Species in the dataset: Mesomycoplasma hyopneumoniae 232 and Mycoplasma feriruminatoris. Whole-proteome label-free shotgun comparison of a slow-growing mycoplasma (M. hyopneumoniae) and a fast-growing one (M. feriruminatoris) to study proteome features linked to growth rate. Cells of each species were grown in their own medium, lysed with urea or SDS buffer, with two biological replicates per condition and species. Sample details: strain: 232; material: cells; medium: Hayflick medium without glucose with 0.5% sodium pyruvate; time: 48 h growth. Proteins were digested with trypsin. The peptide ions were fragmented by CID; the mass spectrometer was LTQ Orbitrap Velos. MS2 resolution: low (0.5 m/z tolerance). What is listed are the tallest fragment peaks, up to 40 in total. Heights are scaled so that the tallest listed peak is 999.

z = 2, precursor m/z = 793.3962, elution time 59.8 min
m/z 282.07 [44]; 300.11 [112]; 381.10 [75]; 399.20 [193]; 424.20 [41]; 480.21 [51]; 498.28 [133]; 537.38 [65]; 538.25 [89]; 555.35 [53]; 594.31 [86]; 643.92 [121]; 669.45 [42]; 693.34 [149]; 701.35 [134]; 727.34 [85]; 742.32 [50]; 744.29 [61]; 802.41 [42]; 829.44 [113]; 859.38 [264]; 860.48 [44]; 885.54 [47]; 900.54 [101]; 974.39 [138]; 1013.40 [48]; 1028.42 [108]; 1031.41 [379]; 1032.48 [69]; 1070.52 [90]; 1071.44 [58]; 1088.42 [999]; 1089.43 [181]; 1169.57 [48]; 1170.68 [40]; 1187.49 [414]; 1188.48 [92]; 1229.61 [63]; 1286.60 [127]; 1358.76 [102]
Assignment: SLVVVGGDGTYNGGYK (confidence 99%)
PTMs: none | Precursor error: -0.3 ppm | Explained intensity: 86% | Bond coverage: 11 of 15 | Source protein: ATP-dependent 6-phosphofructokinase (pfkA, Q601D3) | Measured neutral mass: 1584.778 Da | Stretches of unproven order: S1-L2, G13-K16
Ion assignments: 282.07 b3-H2O; 300.11 b3; 381.10 b4-H2O; 399.20 b4; 424.20 y4; 480.21 b5-H2O; 498.28 b5; 537.38 b6-H2O; 538.25 y5; 555.35 b6; 594.31 b7-H2O; 643.92 y13^2+; 693.34 y14^2+; 701.35 y6; 727.34 b8; 802.41 y7; 859.38 y8; 860.48 y8 M+1; 885.54 b10; 974.39 y9; 1013.40 y10-H2O; 1031.41 y10; 1032.48 y10 M+1; 1070.52 y11-H2O; 1088.42 y11; 1089.43 y11 M+1; 1169.57 y12-H2O; 1170.68 y12-H2O M+1; 1187.49 y12; 1188.48 y12 M+1; 1286.60 y13